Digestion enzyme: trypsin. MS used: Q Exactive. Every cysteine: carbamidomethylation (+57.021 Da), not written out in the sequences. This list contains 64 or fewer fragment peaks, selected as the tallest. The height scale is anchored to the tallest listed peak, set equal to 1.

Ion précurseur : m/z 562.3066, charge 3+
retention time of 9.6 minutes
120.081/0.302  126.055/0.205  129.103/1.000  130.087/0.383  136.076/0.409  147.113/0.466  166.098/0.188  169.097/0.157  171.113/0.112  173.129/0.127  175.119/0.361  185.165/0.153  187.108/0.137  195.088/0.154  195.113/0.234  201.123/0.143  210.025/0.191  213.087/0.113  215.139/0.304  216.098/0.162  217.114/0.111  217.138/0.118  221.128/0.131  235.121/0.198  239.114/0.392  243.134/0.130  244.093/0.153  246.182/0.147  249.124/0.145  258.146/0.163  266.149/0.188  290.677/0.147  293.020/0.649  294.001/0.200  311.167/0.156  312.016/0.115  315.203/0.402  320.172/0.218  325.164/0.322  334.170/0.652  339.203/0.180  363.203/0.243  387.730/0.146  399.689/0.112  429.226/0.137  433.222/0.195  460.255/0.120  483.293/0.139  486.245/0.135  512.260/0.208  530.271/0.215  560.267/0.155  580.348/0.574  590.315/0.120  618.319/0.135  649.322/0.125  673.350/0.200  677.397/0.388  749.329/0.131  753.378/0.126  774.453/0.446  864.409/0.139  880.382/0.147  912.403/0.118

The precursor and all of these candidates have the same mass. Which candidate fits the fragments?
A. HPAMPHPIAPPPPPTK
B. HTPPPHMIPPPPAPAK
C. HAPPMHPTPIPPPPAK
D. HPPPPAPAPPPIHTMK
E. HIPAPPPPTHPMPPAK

B. Matched ions (b and y): 2 for A, 15 for B, 2 for C, 3 for D and 2 for E.

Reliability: 99%
Peak labels:
ion	m/z
y1-H2O	129.103
y1-NH3	130.087
y1	147.113
y2-NH3	201.123
b4++	217.114
b2	239.114
internal-PPA	266.149
y6++	290.677
y3	315.203
b6-H2O++	325.164
b6++	334.170
y7++	339.203
internal-PPPA	363.203
y8++	387.730
b7++	399.689
internal-PPPH	429.226
b4	433.222
internal-PPPPA	460.255
y5	483.293
b5-H2O	512.260
b5	530.271
internal-PPPHM	560.267
y6	580.348
b6-H2O	649.322
internal-PPPHMI	673.350
y7	677.397
y8	774.453